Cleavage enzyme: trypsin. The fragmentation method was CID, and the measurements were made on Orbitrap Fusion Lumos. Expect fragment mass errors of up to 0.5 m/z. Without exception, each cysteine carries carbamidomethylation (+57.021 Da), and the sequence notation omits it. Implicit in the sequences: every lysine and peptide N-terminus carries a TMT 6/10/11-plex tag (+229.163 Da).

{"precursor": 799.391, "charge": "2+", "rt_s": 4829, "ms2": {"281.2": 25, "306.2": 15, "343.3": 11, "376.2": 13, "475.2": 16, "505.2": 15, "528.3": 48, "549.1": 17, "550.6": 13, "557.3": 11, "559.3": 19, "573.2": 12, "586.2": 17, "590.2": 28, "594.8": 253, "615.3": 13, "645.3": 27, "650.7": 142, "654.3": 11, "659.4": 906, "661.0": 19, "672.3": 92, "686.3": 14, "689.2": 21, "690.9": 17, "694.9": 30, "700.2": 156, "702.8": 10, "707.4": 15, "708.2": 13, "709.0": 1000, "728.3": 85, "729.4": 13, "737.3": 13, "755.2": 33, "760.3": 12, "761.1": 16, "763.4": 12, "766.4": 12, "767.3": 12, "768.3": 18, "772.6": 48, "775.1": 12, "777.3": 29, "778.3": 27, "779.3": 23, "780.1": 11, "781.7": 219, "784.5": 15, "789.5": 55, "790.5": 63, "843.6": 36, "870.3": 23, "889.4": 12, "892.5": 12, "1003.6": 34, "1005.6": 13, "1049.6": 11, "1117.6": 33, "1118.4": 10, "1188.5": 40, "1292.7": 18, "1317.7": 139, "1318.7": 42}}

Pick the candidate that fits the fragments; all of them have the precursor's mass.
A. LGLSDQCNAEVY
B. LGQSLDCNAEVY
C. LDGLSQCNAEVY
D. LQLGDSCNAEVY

B, LGQSLDCNAEVY. Ion matches (b and y): 9 for A, 13 for B, 9 for C and 9 for D.

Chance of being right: 0.99
Interpreted peaks:
y2	281.2
y6	755.2
y7	870.3
b3	528.3
b5	728.3
b6	843.6
b7	1003.6
b8	1117.6
b9	1188.5
b10	1317.7
parent-H2O++	790.5
b5 iso1	729.4
b8 iso1	1118.4
b10 iso1	1318.7